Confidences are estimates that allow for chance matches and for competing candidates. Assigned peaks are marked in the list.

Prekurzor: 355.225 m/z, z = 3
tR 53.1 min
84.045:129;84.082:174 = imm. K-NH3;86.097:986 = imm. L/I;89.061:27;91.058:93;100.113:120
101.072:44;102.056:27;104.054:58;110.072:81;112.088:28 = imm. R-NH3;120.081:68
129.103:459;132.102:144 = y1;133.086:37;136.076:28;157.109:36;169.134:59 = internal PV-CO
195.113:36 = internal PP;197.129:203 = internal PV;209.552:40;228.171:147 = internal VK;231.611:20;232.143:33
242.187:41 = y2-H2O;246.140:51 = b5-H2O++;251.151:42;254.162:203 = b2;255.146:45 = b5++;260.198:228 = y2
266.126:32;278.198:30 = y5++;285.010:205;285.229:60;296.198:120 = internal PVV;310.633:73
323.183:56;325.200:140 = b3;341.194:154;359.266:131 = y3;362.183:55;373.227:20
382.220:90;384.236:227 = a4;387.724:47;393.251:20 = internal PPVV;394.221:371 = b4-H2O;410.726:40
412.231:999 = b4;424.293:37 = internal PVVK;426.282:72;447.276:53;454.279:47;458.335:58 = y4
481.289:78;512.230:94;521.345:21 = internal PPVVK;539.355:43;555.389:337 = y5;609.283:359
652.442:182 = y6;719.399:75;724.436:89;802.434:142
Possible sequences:
1. RPASPPVVKL, 99%
Modified residues: none
Molecular formula: C49H86N14O12
Calculated mass: 1062.6550 Da
Cleavages seen: 8 of 9
From protein: Sphingosine-1-phosphate phosphatase 1 (SGPP1, Q9BX95)
Measured neutral mass: 1062.653 Da
Residues whose order the peaks leave open: R1-P2

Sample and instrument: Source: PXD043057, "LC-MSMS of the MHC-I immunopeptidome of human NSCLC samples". The sample analysed here came from Homo sapiens. Conditions of this sample: material: lung tumor tissue; clinical group: non-small cell lung carcinoma; extract: MHC class I immunoprecipitation (W6/32), eluted peptides. No protease was used to prepare these peptides. The data come from orbitrap.